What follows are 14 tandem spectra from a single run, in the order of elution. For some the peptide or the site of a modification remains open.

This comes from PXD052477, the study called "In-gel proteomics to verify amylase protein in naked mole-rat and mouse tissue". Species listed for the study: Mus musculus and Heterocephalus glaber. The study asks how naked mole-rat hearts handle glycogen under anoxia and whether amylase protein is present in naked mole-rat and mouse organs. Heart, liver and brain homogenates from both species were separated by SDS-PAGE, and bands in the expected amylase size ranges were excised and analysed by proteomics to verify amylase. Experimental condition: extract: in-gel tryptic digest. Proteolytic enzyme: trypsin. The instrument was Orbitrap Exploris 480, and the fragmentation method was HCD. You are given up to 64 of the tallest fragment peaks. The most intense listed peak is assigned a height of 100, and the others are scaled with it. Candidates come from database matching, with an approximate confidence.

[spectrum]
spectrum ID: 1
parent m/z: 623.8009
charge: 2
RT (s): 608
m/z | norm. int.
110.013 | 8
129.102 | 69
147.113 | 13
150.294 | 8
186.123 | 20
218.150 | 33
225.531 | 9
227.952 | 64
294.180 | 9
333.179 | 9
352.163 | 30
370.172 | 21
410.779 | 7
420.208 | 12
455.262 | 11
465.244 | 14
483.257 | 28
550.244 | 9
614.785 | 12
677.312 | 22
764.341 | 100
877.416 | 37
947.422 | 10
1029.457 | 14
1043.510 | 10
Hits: {"S[Dehydrated]DGKISEQSDAK": "tentative", "SD[Dehydrated]GKISEQSDAK": "tentative"}
The fragments leave the site open.
Peak labels (first sequence):
764.341 y7
129.102 y1-18
877.416 y8
218.150 y2
352.163 b4-18
483.257 b5
677.312 y6
370.172 b4
186.123 internal-GK
1029.457 b10
465.244 b5-18
147.113 y1
420.208 y4
614.785 precursor-18^2
455.262 a5
333.179 y3

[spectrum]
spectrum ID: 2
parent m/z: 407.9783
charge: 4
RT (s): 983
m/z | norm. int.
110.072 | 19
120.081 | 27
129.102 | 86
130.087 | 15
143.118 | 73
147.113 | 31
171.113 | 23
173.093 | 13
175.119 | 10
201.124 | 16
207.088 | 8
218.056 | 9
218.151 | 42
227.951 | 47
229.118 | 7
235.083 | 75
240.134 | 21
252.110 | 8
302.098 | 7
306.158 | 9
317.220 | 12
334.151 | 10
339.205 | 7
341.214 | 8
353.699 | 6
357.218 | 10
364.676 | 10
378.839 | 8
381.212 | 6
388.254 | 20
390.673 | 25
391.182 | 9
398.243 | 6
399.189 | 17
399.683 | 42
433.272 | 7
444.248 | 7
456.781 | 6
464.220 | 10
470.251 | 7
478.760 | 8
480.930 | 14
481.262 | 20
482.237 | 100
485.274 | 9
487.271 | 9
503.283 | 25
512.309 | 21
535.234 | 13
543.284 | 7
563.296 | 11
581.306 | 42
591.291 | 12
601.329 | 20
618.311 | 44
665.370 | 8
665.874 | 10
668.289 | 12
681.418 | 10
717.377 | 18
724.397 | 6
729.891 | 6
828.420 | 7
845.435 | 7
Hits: {"AVEKVEKQVN[Deamidated]DAVAK": "firm"}
Modifications: deamidation on N10
Error: +3.7 ppm
Bond coverage: 12 of 14
Residues the ladder does not order: A1-V2, V5-E6
Peak labels:
129.102 y1-18
143.118 a2
618.311 y6
218.151 y2
147.113 y1
503.283 y5
171.113 b2
601.329 y11^2
388.254 y4
717.377 y7
201.124 y2-17
130.087 y1-17
317.220 y3
665.874 y12^2 M+1
485.274 y5-18
487.271 y9^2
665.370 y12^2
478.760 y9-17^2
828.420 y8-17
302.098 internal-N[Deamidated]DA
543.284 y10-17^2
845.435 y8
729.891 y13^2

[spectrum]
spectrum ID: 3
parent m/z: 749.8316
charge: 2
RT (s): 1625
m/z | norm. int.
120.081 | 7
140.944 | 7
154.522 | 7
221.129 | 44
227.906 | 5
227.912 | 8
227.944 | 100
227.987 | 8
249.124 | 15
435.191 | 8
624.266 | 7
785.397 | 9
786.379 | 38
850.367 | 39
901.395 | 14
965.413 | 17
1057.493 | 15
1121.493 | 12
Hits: {"TFEGVDPQN[Deamidated]TSM[Oxidation]R": "tentative", "TFEGVDPQ[Deamidated]NTSM[Oxidation]R": "tentative"}
The fragments leave the site open.
Peak labels (first sequence):
221.129 a2
850.367 y7
786.379 y7-64
965.413 y8
249.124 b2
1057.493 y10-64
1121.493 y10
435.191 b4
120.081 immonium F

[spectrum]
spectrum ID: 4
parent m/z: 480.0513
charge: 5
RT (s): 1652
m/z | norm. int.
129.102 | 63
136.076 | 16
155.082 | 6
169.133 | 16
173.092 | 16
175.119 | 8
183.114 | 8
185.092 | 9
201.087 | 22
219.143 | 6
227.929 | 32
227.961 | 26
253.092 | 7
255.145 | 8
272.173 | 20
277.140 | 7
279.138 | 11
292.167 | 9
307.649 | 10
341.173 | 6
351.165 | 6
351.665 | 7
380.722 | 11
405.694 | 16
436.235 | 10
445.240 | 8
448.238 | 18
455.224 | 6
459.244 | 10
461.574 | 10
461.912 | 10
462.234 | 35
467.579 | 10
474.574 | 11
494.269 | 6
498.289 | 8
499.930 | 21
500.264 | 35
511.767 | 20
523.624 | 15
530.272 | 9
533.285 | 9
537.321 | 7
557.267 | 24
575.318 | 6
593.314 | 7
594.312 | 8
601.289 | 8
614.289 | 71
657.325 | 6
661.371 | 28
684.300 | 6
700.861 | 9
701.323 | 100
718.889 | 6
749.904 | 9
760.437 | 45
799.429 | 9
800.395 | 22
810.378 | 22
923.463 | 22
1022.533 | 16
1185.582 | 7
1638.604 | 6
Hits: {"AKTDHGAEIVYKSPVVSGDT[Dehydrated]SPR": "tentative", "AKTDHGAEIVYKSPVVSGDTS[Dehydrated]PR": "speculative", "AKTDHGAEIVYKSPVVSGD[Dehydrated]TSPR": "speculative"}
The fragments leave the site open.
Peak labels (first sequence):
701.323 y7
614.289 y6
462.234 b9^2
500.264 b14^3 M+1
557.267 y5
810.378 b8
800.395 y8
201.087 internal-AE
923.463 b9
499.930 b14^3
511.767 b10^2
272.173 y2
136.076 immonium Y
173.092 internal-AE-28
1022.533 b10
405.694 b8^2
279.138 y5^2
467.579 b13^3
307.649 y6^2
185.092 internal-SP
292.167 internal-YK
700.861 b13^2
255.145 y2-17
175.119 y1
183.114 b2-17
253.092 internal-DH
1185.582 b11
277.140 b5^2
351.165 y7^2
341.173 b7^2
684.300 y7-17

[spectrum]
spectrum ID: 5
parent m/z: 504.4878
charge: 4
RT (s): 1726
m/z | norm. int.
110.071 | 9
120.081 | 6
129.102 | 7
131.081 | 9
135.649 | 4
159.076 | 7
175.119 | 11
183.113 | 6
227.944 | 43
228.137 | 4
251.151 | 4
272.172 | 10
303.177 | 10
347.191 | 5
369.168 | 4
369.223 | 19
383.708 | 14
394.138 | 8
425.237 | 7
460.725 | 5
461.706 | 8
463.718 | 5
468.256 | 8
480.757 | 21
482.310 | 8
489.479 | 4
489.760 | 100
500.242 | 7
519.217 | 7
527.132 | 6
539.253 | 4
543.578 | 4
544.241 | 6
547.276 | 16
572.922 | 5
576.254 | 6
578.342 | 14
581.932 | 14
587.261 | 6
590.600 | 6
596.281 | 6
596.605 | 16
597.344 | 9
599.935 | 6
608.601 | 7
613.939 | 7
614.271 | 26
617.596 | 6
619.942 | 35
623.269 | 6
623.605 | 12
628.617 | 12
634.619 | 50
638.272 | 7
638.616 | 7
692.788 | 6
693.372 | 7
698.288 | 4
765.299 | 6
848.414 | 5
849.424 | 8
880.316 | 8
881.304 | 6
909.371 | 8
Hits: {"INAANIATDDERDKFAGR with a calcium ion in place of two protons (+37.947 Da) (unlocalised)": "good"}
Peak labels:
489.760 y8^2
634.619 y17^3
614.271 b17^3
480.757 y8-18^2
547.276 y9^2
596.605 y16^3
578.342 y5
175.119 y1
303.177 y3
597.344 b6
425.237 y7^2
693.372 y6
120.081 immonium F
572.922 y15^3
347.191 y6^2
228.137 b2

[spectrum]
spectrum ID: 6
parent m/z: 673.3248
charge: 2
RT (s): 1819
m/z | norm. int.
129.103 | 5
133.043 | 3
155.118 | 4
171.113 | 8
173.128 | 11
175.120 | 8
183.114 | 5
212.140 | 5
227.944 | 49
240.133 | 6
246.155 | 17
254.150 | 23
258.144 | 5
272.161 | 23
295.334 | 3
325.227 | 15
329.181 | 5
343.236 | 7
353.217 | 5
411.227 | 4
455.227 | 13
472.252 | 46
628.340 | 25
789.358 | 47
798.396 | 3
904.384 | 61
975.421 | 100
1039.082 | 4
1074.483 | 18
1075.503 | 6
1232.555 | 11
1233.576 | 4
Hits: no confident match

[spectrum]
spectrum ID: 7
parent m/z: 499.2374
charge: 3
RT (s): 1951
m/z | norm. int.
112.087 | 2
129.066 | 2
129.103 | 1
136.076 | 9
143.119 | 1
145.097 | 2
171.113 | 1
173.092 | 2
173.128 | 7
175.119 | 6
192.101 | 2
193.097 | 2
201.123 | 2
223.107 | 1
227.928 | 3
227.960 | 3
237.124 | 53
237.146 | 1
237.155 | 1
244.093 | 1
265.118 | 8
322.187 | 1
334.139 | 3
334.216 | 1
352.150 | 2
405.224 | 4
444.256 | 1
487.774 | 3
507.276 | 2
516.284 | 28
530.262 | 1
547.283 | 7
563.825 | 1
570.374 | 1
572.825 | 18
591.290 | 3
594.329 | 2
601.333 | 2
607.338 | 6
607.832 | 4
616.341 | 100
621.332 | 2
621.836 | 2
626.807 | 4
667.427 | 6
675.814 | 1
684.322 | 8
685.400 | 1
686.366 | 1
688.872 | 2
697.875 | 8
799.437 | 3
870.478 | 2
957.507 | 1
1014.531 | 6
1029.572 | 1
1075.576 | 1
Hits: {"GADAQEDLRW[Dioxidation]FR": "tentative"}
Peak labels:
684.322 y10^2
175.119 y1
626.807 y9^2
405.224 y5^2
591.290 y8^2
129.066 b2
112.087 immonium R-17
322.187 y2
675.814 y10-17^2
244.093 b3

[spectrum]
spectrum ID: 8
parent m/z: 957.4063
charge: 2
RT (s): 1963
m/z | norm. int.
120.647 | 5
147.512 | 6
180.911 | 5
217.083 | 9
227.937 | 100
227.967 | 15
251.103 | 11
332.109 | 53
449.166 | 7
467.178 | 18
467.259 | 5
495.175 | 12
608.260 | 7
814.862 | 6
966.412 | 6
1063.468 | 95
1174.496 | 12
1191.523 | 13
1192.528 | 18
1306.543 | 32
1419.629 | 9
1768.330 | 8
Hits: {"TDDYLDQPC[Carbamidomethyl]C[Carbamidomethyl]E[Methyl]TINR": "fair", "TDDYLDQPC[Carbamidomethyl]C[Carbamidomethyl]ETINR[Methyl]": "speculative"}
The fragments leave the site open.
Peak labels (first sequence):
1063.468 y8
332.109 b3
1306.543 y10
467.178 a4
1192.528 y9 M+1
1191.523 y9
1174.496 y9-17
495.175 b4
217.083 b2
1419.629 y11
608.260 b5
966.412 y7

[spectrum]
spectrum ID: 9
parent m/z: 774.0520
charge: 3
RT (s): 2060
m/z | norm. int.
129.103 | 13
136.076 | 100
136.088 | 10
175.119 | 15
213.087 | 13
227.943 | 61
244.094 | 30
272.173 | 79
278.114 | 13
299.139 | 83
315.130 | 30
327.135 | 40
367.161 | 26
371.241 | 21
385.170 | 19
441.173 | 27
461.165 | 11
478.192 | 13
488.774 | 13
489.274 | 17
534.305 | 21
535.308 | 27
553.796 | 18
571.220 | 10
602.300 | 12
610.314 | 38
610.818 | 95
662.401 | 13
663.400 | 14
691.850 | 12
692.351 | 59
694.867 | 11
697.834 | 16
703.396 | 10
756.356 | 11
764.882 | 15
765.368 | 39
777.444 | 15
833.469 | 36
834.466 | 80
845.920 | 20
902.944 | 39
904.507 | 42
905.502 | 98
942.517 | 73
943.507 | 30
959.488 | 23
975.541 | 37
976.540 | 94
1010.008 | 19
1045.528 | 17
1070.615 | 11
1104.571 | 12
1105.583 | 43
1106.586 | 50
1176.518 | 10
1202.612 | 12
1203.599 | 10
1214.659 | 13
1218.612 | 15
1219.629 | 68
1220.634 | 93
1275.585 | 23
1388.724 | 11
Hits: {"ETATLNC[Propionamide]QSSGSKPAAQLTWR": "tentative"}
Peak labels:
942.517 y8
902.944 y16^2
959.488 y17^2
845.920 y15^2
385.170 b4-18
1010.008 y18^2
1045.528 y19^2
175.119 y1
213.087 b2-18
1214.659 y11
1388.724 y13
694.867 y13^2
1070.615 y9
703.396 y5

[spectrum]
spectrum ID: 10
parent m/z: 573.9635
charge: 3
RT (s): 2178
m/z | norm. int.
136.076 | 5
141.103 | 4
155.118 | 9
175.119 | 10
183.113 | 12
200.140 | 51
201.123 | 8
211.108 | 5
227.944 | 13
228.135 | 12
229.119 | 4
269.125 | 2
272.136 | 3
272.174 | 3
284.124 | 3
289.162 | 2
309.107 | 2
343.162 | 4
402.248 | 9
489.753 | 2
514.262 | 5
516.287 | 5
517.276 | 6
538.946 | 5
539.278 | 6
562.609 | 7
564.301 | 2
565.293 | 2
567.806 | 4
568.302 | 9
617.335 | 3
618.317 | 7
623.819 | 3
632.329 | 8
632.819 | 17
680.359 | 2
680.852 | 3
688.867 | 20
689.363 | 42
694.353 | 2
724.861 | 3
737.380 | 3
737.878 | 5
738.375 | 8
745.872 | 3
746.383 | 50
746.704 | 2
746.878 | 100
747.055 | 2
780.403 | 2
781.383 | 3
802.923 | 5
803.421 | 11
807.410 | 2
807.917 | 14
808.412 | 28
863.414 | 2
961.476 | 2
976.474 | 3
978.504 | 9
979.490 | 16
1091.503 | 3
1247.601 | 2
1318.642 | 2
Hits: {"NLDIERPTYTN[Deamidated]LNR": "good"}
Modifications: deamidation on N11
Error: +5.8 ppm
Bond coverage: 12 of 13
Residues the ladder does not order: P7-T8
Peak labels:
746.878 y12^2
200.140 a2
689.363 y11^2
632.819 y10^2
979.490 y8
228.135 b2
803.421 y13^2
175.119 y1
402.248 y3
568.302 y9^2
201.123 internal-LD-28
738.375 y12-18^2 M+1
618.317 y5
517.276 y4
737.878 y12-18^2
136.076 immonium Y
211.108 b2-17
514.262 internal-DIER
343.162 b3
229.119 internal-LD
781.383 y6
623.819 y10-18^2
272.136 y2-17
680.852 y11-17^2
1318.642 b11
289.162 y2
680.359 y11-18^2
1247.601 y10-17
961.476 y8-18

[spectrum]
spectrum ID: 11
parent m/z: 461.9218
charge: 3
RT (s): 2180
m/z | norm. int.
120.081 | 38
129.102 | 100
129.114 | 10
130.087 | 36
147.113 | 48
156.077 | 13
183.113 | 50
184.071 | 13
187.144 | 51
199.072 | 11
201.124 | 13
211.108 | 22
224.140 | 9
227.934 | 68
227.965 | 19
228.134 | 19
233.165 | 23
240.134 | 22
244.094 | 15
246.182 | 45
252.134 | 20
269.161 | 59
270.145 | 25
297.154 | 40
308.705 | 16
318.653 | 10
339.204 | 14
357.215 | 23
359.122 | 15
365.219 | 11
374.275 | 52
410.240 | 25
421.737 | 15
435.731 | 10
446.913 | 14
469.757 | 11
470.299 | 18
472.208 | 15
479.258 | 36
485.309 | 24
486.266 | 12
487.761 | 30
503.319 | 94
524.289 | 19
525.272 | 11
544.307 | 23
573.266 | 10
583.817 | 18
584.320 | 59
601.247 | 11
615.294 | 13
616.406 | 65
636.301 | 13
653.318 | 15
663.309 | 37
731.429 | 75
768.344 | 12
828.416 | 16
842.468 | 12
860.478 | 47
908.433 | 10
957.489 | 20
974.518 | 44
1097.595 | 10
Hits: {"NS[Dehydrated]LLNEDLEKVK": "good"}
Modifications: dehydration on S2
Error: +2.2 ppm
Bond coverage: 10 of 11
Residues the ladder does not order: N1-S2
Peak labels:
129.102 y1-18
503.319 y4
731.429 y6
616.406 y5
269.161 a3
374.275 y3
183.113 internal-S[Dehydrated]L
147.113 y1
860.478 y7
246.182 y2
974.518 y8
297.154 b3
130.087 y1-17
487.761 y8^2
410.240 b4
485.309 y4-18
544.307 y9^2
357.215 y6-18^2
957.489 y8-17
228.134 internal-LN
524.289 b5
470.299 internal-LEKV
308.705 y5^2
653.318 b6
421.737 y7-18^2
359.122 internal-NED
244.094 internal-NE
156.077 a2
184.071 b2
636.301 b6-17
768.344 b7
842.468 y7-18

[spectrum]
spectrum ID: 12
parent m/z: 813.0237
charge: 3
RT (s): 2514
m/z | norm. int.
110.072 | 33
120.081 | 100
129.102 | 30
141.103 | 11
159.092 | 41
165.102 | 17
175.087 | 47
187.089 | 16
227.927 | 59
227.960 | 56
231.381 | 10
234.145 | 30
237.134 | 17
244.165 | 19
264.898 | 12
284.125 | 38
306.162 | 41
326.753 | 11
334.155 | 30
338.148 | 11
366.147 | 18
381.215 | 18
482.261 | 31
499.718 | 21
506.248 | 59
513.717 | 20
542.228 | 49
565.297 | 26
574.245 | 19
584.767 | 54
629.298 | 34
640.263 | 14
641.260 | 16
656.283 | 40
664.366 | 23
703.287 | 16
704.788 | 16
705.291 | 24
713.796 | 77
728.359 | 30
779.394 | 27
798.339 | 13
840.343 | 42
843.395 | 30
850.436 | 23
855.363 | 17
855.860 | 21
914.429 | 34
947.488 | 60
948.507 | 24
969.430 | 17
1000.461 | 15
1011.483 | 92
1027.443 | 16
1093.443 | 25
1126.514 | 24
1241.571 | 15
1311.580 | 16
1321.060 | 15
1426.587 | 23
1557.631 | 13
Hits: {"FW[Dioxidation]AHEHWGLDDPADVM[Oxidation]TFSK": "good"}
Modifications: dioxidation on W2 and oxidation on M16
Error: +0.5 ppm
Bond coverage: 15 of 19
Residues the ladder does not order: F1-W2, A3-H4, L9-D10, S19-K20
Peak labels:
120.081 immonium F
1011.483 y9
713.796 b11^2
947.488 y9-64
506.248 y9^2
542.228 b8^2
840.343 b6
159.092 immonium W
656.283 b10^2
284.125 internal-DPA
629.298 y5
914.429 y8
110.072 immonium H
482.261 y4
843.395 y7
234.145 y2
728.359 y6
129.102 y1-18
779.394 y7-64
565.297 y5-64
1126.514 y10
705.291 b11-18^2 M+1
850.436 y8-64
1426.587 b11
664.366 y6-64
855.860 b14^2 M+1
513.717 b7^2
574.245 b4
381.215 y3
366.147 b2
855.363 b14^2
704.788 b11-18^2
703.287 b5
338.148 a2

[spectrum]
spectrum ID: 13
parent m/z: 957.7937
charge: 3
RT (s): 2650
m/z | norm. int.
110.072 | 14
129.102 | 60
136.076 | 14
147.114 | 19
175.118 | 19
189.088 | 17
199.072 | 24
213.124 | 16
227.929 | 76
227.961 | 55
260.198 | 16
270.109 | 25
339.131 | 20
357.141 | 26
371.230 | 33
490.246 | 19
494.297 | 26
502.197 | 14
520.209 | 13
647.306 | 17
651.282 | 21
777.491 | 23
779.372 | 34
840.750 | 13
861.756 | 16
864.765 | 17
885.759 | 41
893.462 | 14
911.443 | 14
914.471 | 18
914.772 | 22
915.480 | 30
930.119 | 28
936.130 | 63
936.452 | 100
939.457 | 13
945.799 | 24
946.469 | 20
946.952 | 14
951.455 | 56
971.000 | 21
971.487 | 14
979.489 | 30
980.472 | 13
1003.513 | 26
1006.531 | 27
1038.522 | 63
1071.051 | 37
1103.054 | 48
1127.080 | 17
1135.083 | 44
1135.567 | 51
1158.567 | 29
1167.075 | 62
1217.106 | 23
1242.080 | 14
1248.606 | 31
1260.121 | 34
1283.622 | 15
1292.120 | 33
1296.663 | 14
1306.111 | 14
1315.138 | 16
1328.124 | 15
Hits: {"ESASYQEALARLEEEGQSLKEEM[Oxidation]AR selected as M+1": "good"}
Modifications: oxidation on M23
Bond coverage: 11 of 24
Residues the ladder does not order: E1-A3, A8-L9, A10-E14, E15-Q17, S18-L19, E21-A24
Peak labels:
1038.522 y18^2
1167.075 y20^2
951.455 precursor-18^3
1103.054 y19^2
1071.051 y19-64^2
779.372 y6
1260.121 y22-64^2
1292.120 y22^2
371.230 internal-LKE
1248.606 y21^2
979.489 y8
1158.567 y20-17^2
1006.531 y18-64^2
357.141 b4-18
270.109 b3-18
199.072 b2-18
651.282 y5
946.469 y16^2
490.246 y8^2
175.118 y1
189.088 a2
647.306 y11^2
861.756 y22^3
1283.622 y22-17^2
136.076 immonium Y
520.209 b5-18

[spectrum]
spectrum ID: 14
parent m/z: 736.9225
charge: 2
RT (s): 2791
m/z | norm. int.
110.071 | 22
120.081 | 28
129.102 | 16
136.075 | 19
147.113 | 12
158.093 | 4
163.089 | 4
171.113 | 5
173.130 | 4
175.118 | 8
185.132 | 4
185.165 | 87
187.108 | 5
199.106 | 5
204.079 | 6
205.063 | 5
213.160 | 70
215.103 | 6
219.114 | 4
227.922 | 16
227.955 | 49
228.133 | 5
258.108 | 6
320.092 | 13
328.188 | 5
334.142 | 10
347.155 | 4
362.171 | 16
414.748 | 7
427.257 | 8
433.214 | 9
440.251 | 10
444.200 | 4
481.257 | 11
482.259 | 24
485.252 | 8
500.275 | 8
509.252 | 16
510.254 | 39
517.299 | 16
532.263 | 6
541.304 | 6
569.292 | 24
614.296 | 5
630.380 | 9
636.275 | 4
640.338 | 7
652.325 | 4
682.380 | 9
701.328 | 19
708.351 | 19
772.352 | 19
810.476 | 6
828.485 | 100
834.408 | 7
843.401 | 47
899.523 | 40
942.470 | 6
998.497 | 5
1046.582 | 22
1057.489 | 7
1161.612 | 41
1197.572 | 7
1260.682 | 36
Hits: {"VIVN[Deamidated]FAPTIQEIK": "firm"}
Modifications: deamidation on N4
Error: +1.2 ppm
Bond coverage: 8 of 12
Residues the ladder does not order: V1-I2, P7-T8, Q10-I12
Peak labels:
828.485 y7
185.165 a2
213.160 b2
1161.612 y10
899.523 y8
1260.682 y11
120.081 immonium F
569.292 internal-PTIQE
1046.582 y9
362.171 internal-VN[Deamidated]F
129.102 y1-18
517.299 y4
147.113 y1
334.142 internal-N[Deamidated]FA
440.251 internal-PTIQ
682.380 internal-PTIQEI
630.380 y5
500.275 y4-17
427.257 b4
414.748 y7^2
215.103 internal-VN[Deamidated]
810.476 y7-18
258.108 internal-QE
328.188 internal-IVN[Deamidated]
171.113 internal-PT-28
199.106 internal-PT
187.108 internal-VN[Deamidated]-28
219.114 internal-FA